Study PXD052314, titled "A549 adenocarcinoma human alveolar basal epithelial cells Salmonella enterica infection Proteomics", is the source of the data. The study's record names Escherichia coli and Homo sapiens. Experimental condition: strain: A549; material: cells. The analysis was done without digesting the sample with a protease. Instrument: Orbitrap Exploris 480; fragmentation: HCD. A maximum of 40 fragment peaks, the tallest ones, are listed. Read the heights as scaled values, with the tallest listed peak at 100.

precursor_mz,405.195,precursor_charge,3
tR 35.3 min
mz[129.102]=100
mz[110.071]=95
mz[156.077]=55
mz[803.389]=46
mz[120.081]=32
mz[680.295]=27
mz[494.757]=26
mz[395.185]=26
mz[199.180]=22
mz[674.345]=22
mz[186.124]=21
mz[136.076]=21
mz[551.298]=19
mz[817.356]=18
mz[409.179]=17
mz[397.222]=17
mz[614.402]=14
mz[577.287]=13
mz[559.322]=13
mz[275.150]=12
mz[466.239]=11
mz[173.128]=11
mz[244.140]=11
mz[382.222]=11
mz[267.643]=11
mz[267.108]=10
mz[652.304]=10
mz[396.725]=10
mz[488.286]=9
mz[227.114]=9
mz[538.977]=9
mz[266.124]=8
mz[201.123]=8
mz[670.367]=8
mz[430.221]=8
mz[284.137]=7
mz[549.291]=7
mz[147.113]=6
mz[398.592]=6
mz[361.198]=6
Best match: SRWFCHIQH
Reliability: near certain
Modifications: none
Calculated mass: 1212.5611 Da
Cleavages seen: 7 of 8
Identified fragments: 110.071 = imm H, 120.081 = imm F, 156.077 = y1, 227.114 = b2-NH3, 244.140 = b2, 266.124 = y2-H2O, 267.108 = y2-NH3, 267.643 = y4^2+, 284.137 = y2, 397.222 = y3, 409.179 = b6^2+, 430.221 = b3, 549.291 = a4, 577.287 = b4, 652.304 = a5, 680.295 = b5, 817.356 = b6